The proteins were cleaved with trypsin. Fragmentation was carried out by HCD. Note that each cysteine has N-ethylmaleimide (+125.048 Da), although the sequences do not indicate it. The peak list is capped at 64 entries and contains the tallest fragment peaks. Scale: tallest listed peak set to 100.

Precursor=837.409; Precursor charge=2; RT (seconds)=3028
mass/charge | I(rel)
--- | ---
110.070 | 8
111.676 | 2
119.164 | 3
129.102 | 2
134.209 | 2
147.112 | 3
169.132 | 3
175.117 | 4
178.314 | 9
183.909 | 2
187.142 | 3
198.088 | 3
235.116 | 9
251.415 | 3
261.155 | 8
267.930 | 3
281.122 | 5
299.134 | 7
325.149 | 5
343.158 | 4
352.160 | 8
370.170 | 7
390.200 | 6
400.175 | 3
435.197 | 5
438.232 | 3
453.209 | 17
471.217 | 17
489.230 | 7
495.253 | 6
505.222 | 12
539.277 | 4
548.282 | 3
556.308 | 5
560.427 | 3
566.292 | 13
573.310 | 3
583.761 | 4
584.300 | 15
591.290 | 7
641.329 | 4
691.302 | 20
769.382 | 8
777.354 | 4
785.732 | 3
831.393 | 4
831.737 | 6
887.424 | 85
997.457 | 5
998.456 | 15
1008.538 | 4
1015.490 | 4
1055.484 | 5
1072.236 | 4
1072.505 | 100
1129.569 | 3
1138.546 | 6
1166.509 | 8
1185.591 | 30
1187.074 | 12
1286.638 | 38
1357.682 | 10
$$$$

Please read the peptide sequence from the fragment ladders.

The 2+ precursor ion, m/z 837.409, has neutral mass 1672.803 Da.

The y series is read from the C-terminus and starts from water plus a proton (19.018):
y1 147.112: +128.094 = K
y(n) 261.155: +114.043 = tentatively N, or G + G
y(n) 390.200: +129.045 = E
y(n) 505.222: +115.022 = D
y(n) 691.302: +186.080 = W
y(n) 887.424: +196.122 = a gap (could be P + V, in either order)
y(n) 1015.490: +128.066 = Q
y(n) 1072.505: +57.015 = G
y(n) 1185.591: +113.086 = L/I
y(n) 1286.638: +101.047 = T
y(n) 1357.682: +71.044 = A
From the last y ion to the intact peptide (MH+): 316.13 = a stretch of undetermined residues

Partial sequence: <316.13>ATLGQ<196.122>WDE<114.043>K. Each L may be isoleucine.

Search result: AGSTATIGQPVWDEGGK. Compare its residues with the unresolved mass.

The gap of 316.13 is AGST, calculated 316.138.
The gap of 196.122 is PV, calculated 196.121.
The gap of 114.043 is GG, calculated 114.043.
Peptide mass: 1672.806 Da (calculated).

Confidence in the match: 99%
Peak labels: 129.102 (y1-18), 147.112 (y1), 198.088 (b3-18), 261.155 (y3), 299.134 (b4-18), 370.170 (b5-18), 390.200 (y4), 471.217 (b6-18), 489.230 (b6), 505.222 (y5), 584.300 (b7-18), 641.329 (b8-18), 691.302 (y6), 769.382 (b9-18), 887.424 (y8), 997.457 (y9-18), 998.456 (y9-17), 1015.490 (y9), 1055.484 (y10-17), 1072.505 (y10), 1185.591 (y11), 1286.638 (y12), 1357.682 (y13)